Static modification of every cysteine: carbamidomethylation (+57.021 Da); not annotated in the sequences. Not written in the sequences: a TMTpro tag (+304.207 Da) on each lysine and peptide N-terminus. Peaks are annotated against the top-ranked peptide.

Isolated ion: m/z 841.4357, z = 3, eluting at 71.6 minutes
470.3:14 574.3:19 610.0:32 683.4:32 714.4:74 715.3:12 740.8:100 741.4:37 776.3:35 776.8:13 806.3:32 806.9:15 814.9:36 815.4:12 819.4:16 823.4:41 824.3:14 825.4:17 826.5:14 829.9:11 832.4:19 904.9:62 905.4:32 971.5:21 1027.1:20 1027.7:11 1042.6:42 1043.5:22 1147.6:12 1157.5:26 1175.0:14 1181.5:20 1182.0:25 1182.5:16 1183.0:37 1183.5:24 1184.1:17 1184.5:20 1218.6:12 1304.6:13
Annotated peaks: 470.3 y4, 714.4 y6 +PF, 971.5 y8 +EQ, 1042.6 y9 +A, 1157.5 y10 +D, 1304.6 y11 +F, 1147.6 b9, 574.3 b9++, 1218.6 b10 +A, 610.0 b10++, 683.4 b11++ +F, 740.8 b12++ +D, 776.3 b13++ +A, 904.9 b15++ +EQ, 1027.1 b17++ +PF, 1175.0 b20++ +PVV, 825.4 y7-NH3, 832.4 b14-NH3++ or b14-H2O++, 715.3 y6 M+1, 1043.5 y9 M+1
Interpretation: GREGAEATAAFDAEQPFPVVR
Confidence: 90%
Mods: only the fixed ones
Elemental formula: C105[13C]7H173N29[15N]2O35
Calculated monoisotopic mass: 2521.2886 Da
Error: -1.3 ppm
Cleavages seen: 8 of 20
Protein: phosphatidyl-myo-inositol dimannoside synthase (KY5_2117c, A0A291Q6L5)
Residues: 44-64
Taxon: Streptomyces formicae
Neutral mass: 2521.285 Da

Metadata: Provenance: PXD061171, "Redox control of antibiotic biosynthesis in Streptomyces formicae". Species: Streptomyces formicae. Recorded for this sample: material: whole-cell biomass; medium: SFM agar; time: 5 days growth. The sample was digested using trypsin. The measurements used Orbitrap Eclipse as the mass spectrometer and CID for fragmentation. MS2 resolution: low (0.5 m/z tolerance).